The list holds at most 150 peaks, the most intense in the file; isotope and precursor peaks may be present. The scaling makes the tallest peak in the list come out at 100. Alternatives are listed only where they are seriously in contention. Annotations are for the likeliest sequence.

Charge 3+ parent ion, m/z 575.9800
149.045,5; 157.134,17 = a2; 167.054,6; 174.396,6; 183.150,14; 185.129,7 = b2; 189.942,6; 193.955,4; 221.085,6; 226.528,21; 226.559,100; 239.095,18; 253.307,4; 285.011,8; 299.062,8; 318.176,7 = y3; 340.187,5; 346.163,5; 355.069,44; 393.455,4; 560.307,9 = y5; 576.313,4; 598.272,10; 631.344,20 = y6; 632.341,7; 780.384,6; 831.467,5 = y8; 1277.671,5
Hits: {"ALPIEEELSLAIENGK": "90%"}
Molecular formula: C76H128N18O27
Matched intensity: 18%
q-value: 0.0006
Neutral mass: 1724.918 Da
Order not fixed by the main ion series: A1-L2, P3-L8, S9-L10, I12-E13, N14-K16

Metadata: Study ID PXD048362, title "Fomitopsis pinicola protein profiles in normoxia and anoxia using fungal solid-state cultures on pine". The sample was sourced from Fomitopsis pinicola. Enzyme used for proteolysis: trypsin. The peptides were measured on Orbitrap Exploris 480.